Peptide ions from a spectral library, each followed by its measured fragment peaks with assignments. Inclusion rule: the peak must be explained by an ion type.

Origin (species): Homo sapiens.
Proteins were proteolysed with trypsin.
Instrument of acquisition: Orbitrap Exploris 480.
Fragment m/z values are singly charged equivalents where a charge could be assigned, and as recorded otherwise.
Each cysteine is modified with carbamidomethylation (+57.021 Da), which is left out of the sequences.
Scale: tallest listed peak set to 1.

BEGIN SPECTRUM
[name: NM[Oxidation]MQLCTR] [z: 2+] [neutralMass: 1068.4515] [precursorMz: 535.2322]
m/z,norm. int.,Ion
175.119,0.095,y1
198.087,0.158,b2-CH4SO
244.075,0.012,b2-H2O
245.059,0.092,b2-NH3
260.106,0.019,int(MQ)
262.086,0.664,b2
276.166,0.120,y2
279.083,0.020,int(M[Oxidation]M)
329.128,0.066,b3-CH4SO
376.099,0.027,b3-NH3
393.127,0.078,b3
404.693,0.015,y6 2+
407.141,0.013,int(M[Oxidation]MQ)
419.170,0.021,y3-NH3
436.197,0.322,y3
446.213,0.047,y7-CH4SO 2+
478.212,0.066,y7 2+
503.233,0.095,p-CH4SO 2+
504.158,0.013,b4-NH3
521.184,0.058,b4
549.282,0.457,y4
617.243,0.019,b5-NH3
634.268,0.022,b5
659.330,0.015,y5-H2O
660.314,0.107,y5-NH3
677.340,0.691,y5
791.355,0.029,y6-NH3
808.380,1.000,y6
955.414,0.017,y7
END SPECTRUM
Match confidence: high

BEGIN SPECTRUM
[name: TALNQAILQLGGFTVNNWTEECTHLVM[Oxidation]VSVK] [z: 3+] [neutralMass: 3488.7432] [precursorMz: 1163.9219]
m/z,norm. int.,Ion
242.150,0.258,int(LQ)
243.109,0.489,int(NQ)
286.176,0.256,b3
314.146,0.436,int(NQA)
333.213,0.473,y3
355.233,0.154,int(ILQ)
356.193,0.259,int(LNQ)
382.208,0.141,b4-H2O
400.218,0.248,b4
427.230,0.425,int(ALNQ)
432.281,0.233,y4
510.265,0.147,b5-H2O
511.251,0.249,b5-NH3
515.319,0.209,y5-CH4SO
528.278,0.332,b5
579.317,0.474,y5
581.304,0.375,b6-H2O
582.288,0.486,b6-NH3
599.315,0.688,b6
678.387,0.241,y6
694.388,0.218,b7-H2O
695.374,0.378,b7-NH3
712.398,0.410,b7
791.469,0.171,y7
808.460,0.169,b8-NH3
825.483,0.196,b8
953.541,0.191,b9
1066.630,0.159,b10
1082.019,0.133,y18 2+
1082.517,0.203,y18 2+ isotope
1184.062,0.176,y20 2+
1184.558,0.337,y20 2+ isotope
1189.603,0.131,y10
1204.060,0.136,y21-NH3 2+
1212.571,0.496,y21 2+
1213.072,1.000,y21 2+ isotope
1269.112,0.291,y22 2+
1269.614,0.633,y22 2+ isotope
1318.649,0.152,y11
1324.634,0.244,y23-NH3 2+
1325.131,0.447,y23-NH3 2+ isotope
1333.142,0.161,y23 2+
1333.643,0.373,y23 2+ isotope
1389.684,0.419,y24 2+
1390.185,0.870,y24 2+ isotope
1446.226,0.167,y25 2+
1446.728,0.367,y25 2+ isotope
1481.741,0.134,y26 2+
1484.741,0.180,y13-CH4SO
1548.741,0.328,y13
1734.817,0.168,y14
1898.897,0.130,y16-CH4SO
1899.902,0.179,y16-CH4SO isotope
1962.902,0.218,y16
END SPECTRUM
Match confidence: high

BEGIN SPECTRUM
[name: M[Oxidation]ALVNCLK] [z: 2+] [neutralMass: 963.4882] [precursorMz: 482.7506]
m/z,norm. int.,Ion
155.081,0.091,b2-CH4SO
191.085,1.000,a2
219.080,0.577,b2
260.197,0.091,y2
268.166,0.226,b3-CH4SO
332.164,0.449,b3
374.150,0.109,int(VNC)
420.226,0.222,y3
450.752,0.101,p-CH4SO 2+
517.243,0.110,y4-NH3
534.271,0.510,y4
633.338,0.626,y5
746.421,0.293,y6
817.461,0.089,y7
END SPECTRUM
Match confidence: high

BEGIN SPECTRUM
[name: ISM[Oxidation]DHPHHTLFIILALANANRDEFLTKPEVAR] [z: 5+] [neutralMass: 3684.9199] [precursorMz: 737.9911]
m/z,norm. int.,Ion
261.160,0.139,int(LF)
286.164,0.236,y5 2+
298.213,0.059,int(ILA)
345.224,0.118,y3
350.211,0.066,y6 2+
374.244,0.066,int(LFI)
474.267,0.077,y4
486.211,0.087,b8 2+
527.730,0.135,b9-H2O 2+
530.811,0.059,y9 2+
536.735,0.225,b9 2+
571.320,1.000,y5
572.252,0.064,a5
584.272,0.106,b10-H2O 2+
593.277,0.198,b10 2+
600.244,0.105,b5
648.682,0.059,y17 3+
657.806,0.061,b11-H2O 2+
666.812,0.376,b11 2+
672.362,0.129,y18 3+
699.417,0.111,y6
710.055,0.137,y19 3+
715.372,0.057,y31 5+
715.575,0.081,y31 5+ isotope
715.776,0.077,y31 5+ 2nd isotope
715.976,0.056,y31 5+ 3rd isotope
723.353,0.283,b12 2+
725.192,0.057,p-CH4SO 5+
725.392,0.111,p-CH4SO 5+ isotope
725.594,0.124,p-CH4SO 5+ 2nd isotope
725.793,0.082,p-CH4SO 5+ 3rd isotope
734.390,0.185,p-H2O 5+
734.591,0.372,p-NH3 5+
734.790,0.387,p-NH3 5+ isotope
734.990,0.300,p-NH3 5+ 2nd isotope
735.190,0.166,p-NH3 5+ 3rd isotope
747.750,0.133,y20 3+
779.896,0.174,b13 2+
785.447,0.065,y21 3+
800.463,0.186,y7
834.357,0.096,b7
834.467,0.105,y22 3+
836.440,0.079,b14 2+
871.955,0.100,b15 2+
872.456,0.174,b15 2+ isotope
880.458,0.158,y15 2+
915.977,0.269,y16 2+
972.521,0.195,y17 2+
1008.038,0.326,y18 2+
1064.581,0.258,y19 2+
1121.122,0.145,y20 2+
END SPECTRUM
Match confidence: high

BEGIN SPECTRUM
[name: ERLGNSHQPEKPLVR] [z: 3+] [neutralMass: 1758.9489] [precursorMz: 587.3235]
m/z,norm. int.,Ion
158.092,0.036,y1-NH3
175.119,0.590,y1
199.108,0.038,int(PE-CO)
227.103,0.030,int(PE)
269.125,0.040,b2-NH3
286.151,0.099,b2
355.198,0.035,int(PEK)
388.693,0.033,b7-H2O 2+
397.699,0.184,b7 2+
419.761,0.212,y7 2+
452.724,0.030,b8-H2O 2+
453.218,0.033,b8-NH3 2+
461.728,0.568,b8 2+
467.299,0.040,y4-NH3
474.785,0.130,y8-H2O 2+
475.280,0.134,y8-NH3 2+
484.325,0.218,y4
544.311,0.039,y14 3+
552.315,0.071,y9 2+
581.320,0.061,p-H2O 3+
581.650,0.243,p-NH3 3+
612.419,0.170,y5
629.336,0.096,a6
639.323,0.058,b6-H2O
657.332,0.187,b6
741.463,0.089,y6
766.396,0.122,a7
776.382,0.023,b7-H2O
794.391,0.349,b7
821.487,0.042,y7-NH3
838.514,1.000,y7
894.452,0.057,a8
922.449,0.136,b8
949.546,0.042,y8-NH3
966.571,0.072,y8
END SPECTRUM
Match confidence: high